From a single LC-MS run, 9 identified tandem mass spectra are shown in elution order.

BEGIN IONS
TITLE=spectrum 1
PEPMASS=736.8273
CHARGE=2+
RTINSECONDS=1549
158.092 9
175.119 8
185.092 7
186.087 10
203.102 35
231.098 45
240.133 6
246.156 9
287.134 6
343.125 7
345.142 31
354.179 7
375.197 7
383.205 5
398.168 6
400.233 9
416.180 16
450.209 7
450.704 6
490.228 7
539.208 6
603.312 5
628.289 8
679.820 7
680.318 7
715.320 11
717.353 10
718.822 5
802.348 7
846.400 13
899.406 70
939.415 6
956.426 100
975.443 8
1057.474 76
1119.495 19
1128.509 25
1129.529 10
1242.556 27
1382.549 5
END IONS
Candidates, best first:
1. TENATGPSSC[+125.0477]PQR (probable, 90%)
Peak assignments: 956.43 y8, 1057.47 y9, 899.41 y7, 231.10 b2, 203.10 a2, 345.14 b3, 1242.56 y11, 1128.51 y10, 416.18 b4, 715.32 y5, 186.09 internal-NA, 400.23 y3, 158.09 y1-NH3, 628.29 y4, 175.12 y1, 450.21 y7^2, 802.35 y6, 185.09 internal-PS, 398.17 b4-H2O, 287.13 internal-NAT, 383.21 y3-NH3

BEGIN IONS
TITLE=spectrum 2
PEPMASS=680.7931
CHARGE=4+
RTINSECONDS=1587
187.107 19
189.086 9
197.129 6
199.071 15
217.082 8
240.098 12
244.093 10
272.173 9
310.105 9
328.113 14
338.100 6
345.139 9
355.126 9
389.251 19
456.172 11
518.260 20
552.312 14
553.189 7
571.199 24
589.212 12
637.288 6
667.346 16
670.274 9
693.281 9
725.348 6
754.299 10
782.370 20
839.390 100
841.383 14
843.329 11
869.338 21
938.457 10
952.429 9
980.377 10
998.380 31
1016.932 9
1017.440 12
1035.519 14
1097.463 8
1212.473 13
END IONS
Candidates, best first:
1. ESEQDVEDSQNHTGEPVGDDYK[GG]K (secure, 99%)
Formula: C110H166N32O49 | Error: -1.8 ppm | Matched intensity: 62% | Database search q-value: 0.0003 | Order not fixed by the main ion series: E1-S2, E3-D5, V6-E7, D8-E15, K22-K23
Peak assignments: 839.39 y6, 571.20 b5-H2O, 518.26 y8^2, 782.37 y5, 389.25 y2, 667.35 y4, 199.07 b2-H2O, 328.11 b3-H2O, 552.31 y3, 1035.52 y8, 589.21 b5, 843.33 b15^2, 456.17 b4-H2O, 938.46 y7, 244.09 internal-QD, 345.14 internal-SEQ, 952.43 y16^2, 189.09 a2, 670.27 b6-H2O, 217.08 b2, 197.13 internal-PV

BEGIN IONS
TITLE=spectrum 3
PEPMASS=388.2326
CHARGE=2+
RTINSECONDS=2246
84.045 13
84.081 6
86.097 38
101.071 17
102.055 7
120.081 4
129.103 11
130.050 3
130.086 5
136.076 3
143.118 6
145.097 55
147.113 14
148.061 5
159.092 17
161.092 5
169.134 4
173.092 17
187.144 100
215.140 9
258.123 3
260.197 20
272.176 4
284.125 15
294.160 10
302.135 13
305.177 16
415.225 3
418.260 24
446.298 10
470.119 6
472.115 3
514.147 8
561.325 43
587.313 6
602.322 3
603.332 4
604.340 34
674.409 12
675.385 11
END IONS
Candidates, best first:
1. TLDSVLK (secure, 99%)
Formula: C34H62N8O12 | Error: +2.5 ppm | Matched intensity: 50% | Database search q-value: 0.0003 | Order not fixed by the main ion series: S4-V5
Peak assignments: 187.14 a2, 561.33 y5, 86.10 Imm-L/I, 260.20 y2, 284.13 internal-DSV-H2O, 147.11 y1, 302.14 internal-DSV, 674.41 y6, 129.10 y1-H2O, 446.30 y4, 215.14 b2, 84.08 Imm-K-NH3, 130.09 y1-NH3

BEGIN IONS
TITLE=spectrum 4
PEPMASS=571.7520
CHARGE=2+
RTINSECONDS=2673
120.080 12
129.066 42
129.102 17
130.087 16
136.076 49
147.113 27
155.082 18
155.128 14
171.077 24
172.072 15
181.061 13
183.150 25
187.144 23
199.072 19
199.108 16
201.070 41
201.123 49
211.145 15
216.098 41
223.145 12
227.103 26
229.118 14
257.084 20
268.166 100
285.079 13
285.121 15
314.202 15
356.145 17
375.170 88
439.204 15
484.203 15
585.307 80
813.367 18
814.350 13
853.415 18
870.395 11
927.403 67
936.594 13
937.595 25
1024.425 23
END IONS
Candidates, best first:
1. TNGGC[+125.0477]PIC[+125.0477]K (probable, 90%)
Peak assignments: 375.17 y2, 585.31 y4, 927.40 y7, 216.10 b2, 147.11 y1, 1024.43 y8-NH3, 199.07 b2-NH3, 813.37 y5, 129.10 y1-H2O, 130.09 y1-NH3, 439.20 internal-C[+125.0477]PI, 870.40 y6

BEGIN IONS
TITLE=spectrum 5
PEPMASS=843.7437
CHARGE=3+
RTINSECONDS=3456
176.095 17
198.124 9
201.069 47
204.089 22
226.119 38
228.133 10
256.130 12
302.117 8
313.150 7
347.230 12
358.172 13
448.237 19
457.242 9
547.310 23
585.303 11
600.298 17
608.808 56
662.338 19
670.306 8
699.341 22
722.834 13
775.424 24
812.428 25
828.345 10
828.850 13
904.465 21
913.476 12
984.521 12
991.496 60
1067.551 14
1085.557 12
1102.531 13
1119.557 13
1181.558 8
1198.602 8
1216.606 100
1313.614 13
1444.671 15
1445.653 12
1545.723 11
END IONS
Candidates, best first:
1. DK[+114.0429]GGINLTATC[+125.0477]PQSELDAETVK (probable, 90%)
Peak assignments: 1216.61 y11, 991.50 y9, 608.81 y11^2, 226.12 internal-PQ, 812.43 b7, 775.42 y7, 547.31 y5, 699.34 b6, 904.47 y8, 662.34 y6, 448.24 b8-H2O^2, 600.30 y11-NH3^2, 1444.67 y12, 1067.55 b10-H2O, 1119.56 y10, 1313.61 b11, 1102.53 y10-NH3, 358.17 b2, 722.83 y12^2, 1085.56 b10, 984.52 b9, 913.48 b8, 347.23 y3, 585.30 b5, 1545.72 y13, 228.13 internal-IN, 198.12 internal-PQ-CO, 457.24 b8^2, 1198.60 y11-H2O, 670.31 internal-PQSELD, 313.15 internal-PQS

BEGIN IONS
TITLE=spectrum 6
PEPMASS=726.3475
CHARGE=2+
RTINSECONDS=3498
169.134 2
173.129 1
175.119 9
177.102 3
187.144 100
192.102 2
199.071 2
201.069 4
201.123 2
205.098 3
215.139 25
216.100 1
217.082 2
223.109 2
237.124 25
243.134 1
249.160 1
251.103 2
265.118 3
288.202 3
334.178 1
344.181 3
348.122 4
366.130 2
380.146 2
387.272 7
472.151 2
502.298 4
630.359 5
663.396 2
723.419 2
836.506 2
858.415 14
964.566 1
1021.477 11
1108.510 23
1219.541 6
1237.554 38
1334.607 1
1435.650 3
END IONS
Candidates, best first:
1. TIESYC[+125.0477]QDVLR (probable, 90%)
Peak assignments: 187.14 a2, 1237.55 y9, 215.14 b2, 1108.51 y8, 858.42 y6, 1021.48 y7, 175.12 y1, 387.27 y3, 1219.54 y9-H2O, 630.36 y5, 502.30 y4, 344.18 b3, 288.20 y2, 223.11 internal-SY-CO, 472.15 internal-C[+125.0477]QD, 199.07 internal-ES-H2O, 380.15 internal-ESY, 217.08 internal-ES, 251.10 internal-SY, 243.13 internal-IE

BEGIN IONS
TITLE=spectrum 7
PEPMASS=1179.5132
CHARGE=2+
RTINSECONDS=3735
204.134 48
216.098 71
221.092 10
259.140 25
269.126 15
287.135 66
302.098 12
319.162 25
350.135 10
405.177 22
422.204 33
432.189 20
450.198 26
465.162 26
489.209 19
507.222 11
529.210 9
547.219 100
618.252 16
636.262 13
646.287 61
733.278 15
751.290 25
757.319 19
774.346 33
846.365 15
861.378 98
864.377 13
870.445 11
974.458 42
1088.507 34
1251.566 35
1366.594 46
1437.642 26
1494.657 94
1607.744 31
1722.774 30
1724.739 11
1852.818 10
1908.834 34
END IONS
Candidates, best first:
1. TGGAYGEDLGADYNLSQVC[+125.0477]DGK (probable, 90%)
Peak assignments: 547.22 y4, 861.38 y7, 1494.66 y13, 216.10 b3, 287.14 b4, 646.29 y5, 204.13 y2, 1366.59 y11, 974.46 y8, 1251.57 y10, 1088.51 y9, 1908.83 y17, 774.35 y6, 422.20 a5, 1607.74 y14, 1722.77 y15, 465.16 internal-YGED, 450.20 b5, 1437.64 y12, 751.29 b8, 319.16 y3, 259.14 a4, 432.19 b5-H2O, 489.21 b6-H2O, 757.32 y6-NH3, 618.25 b7-H2O, 269.13 b4-H2O, 846.37 b9-H2O, 733.28 b8-H2O, 864.38 b9, 636.26 b7, 302.10 internal-GED, 507.22 b6, 350.14 internal-YGE, 221.09 internal-YG, 529.21 y4-H2O

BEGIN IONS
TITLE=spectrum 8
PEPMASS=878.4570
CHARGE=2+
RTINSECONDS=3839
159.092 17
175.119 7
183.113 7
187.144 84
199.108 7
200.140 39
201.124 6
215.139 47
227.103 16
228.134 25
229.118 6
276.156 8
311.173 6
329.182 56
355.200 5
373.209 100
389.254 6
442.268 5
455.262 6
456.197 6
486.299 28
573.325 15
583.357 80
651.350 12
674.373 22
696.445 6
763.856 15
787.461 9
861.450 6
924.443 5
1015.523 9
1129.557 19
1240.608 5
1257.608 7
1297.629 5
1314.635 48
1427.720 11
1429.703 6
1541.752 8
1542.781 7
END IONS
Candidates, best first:
1. TLNLGQNC[+125.0477]ITSLPEK (probable, 90%)
Peak assignments: 373.21 y3, 187.14 a2, 329.18 b3, 1314.64 y11, 215.14 b2, 200.14 internal-LN-CO, 486.30 y4, 228.13 internal-LN, 674.37 y6, 1129.56 y9, 227.10 internal-PE, 573.33 y5, 1427.72 y12, 1015.52 y8, 787.46 y7, 1541.75 y13, 276.16 y2, 199.11 internal-PE-CO, 1257.61 y10, 183.11 internal-SL-H2O, 311.17 b3-H2O, 201.12 internal-SL, 355.20 y3-H2O, 442.27 b4

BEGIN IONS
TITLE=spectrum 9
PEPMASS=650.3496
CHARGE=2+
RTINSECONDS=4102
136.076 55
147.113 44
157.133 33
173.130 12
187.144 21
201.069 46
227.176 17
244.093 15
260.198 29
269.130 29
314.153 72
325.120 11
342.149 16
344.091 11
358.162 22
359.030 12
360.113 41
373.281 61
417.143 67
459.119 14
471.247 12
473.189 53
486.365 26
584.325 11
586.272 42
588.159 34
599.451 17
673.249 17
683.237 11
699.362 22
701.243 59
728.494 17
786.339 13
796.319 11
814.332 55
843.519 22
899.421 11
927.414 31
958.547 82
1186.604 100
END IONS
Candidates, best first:
1. IC[+125.0477]DDELILIK (probable, 90%)
Peak assignments: 1186.60 y9, 958.55 y8, 314.15 a2, 373.28 y3, 701.24 b5, 814.33 b6, 473.19 internal-DDEL, 147.11 y1, 588.16 internal-C[+125.0477]DDE, 927.41 b7, 260.20 y2, 486.37 y4, 843.52 y7, 358.16 internal-DEL, 599.45 y5, 673.25 a5, 728.49 y6, 227.18 internal-LI, 342.15 b2, 459.12 internal-C[+125.0477]DD, 786.34 a6, 471.25 internal-DELI, 344.09 internal-C[+125.0477]D, 899.42 a7, 796.32 b6-H2O, 683.24 b5-H2O

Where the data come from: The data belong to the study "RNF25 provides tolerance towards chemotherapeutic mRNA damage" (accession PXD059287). Organism of origin: Homo sapiens. The study asks how cells tolerate RNA damage caused by the chemotherapeutic nucleoside analogue azacytidine, and identifies RNF25 as a resistance factor and GCN1/GCN2 as mediators of the integrated stress response. Triple-SILAC-labelled HAP1 cells of different genotypes (control AAVS, RNF25, GCN1 or GCN2 knockout) were treated with cytidine or azacytidine for 4 hours. Labels were pooled, and ubiquitylome (diGly) and phosphoproteome enrichments were analysed. SILAC HAP1 lysates (RIPA, 500 mM NaCl, sonication) pooled 1:1:1, acetone precipitated, trypsin digested; diGly antibody or TiO2 enrichment, SCX fractionation, StageTips; nanoLC C18 55 cm, DDA top15 HCD on Orbitrap. Sample conditions: strain: HAP1; material: cells; dose: 5 µM; time: 4 hours; extract: diGly (ubiquitin remnant) peptide enrichment. The sample was digested using trypsin. Spectra were acquired by HCD fragmentation; the instrument was Q Exactive Plus.